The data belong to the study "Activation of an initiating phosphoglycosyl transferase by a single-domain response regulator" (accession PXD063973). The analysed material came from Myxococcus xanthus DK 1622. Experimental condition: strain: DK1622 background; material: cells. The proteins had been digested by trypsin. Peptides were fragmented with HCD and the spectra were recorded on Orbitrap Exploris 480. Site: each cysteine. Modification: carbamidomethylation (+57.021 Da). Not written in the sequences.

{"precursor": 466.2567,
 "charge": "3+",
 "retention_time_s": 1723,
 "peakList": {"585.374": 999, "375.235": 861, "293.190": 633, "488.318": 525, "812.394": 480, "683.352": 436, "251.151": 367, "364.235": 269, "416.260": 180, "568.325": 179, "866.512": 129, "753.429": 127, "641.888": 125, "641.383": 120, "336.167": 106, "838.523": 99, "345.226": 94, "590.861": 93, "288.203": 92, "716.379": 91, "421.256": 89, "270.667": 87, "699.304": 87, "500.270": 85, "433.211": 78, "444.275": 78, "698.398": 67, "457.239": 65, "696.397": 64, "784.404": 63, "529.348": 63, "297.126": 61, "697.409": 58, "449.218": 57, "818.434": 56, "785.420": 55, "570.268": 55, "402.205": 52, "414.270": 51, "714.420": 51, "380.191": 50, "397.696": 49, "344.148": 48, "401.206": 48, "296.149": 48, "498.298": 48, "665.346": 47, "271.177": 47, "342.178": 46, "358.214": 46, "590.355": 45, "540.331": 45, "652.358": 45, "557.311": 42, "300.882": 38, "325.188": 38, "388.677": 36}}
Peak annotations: 251.151 b2; 271.177 y2-NH3; 288.203 y2; 293.190 y5++; 342.178 b6++; 364.235 b3; 375.235 y3; 397.696 b7-H2O++; 421.256 b4; 433.211 internal-LGFD; 488.318 y4; 540.331 a5; 568.325 b5; 585.374 y5; 665.346 b6-H2O; 683.352 b6; 714.420 y6; 784.404 a7; 812.394 b7
Match: IHLGFDEPISLR (prob. 0.99)
PTMs: none | Monoisotopic mass: 1395.7510 Da | Matched intensity: 66% | Bonds covered: 9 of 11 | Protein match: Glycerol-3-phosphate acyltransferase (MXAN_3288, Q1D786) | Residues: 507-518 | Protein's organism: Myxococcus xanthus | Precursor neutral mass: 1395.748 Da | Residues the ladder does not order: I1-H2, L11-R12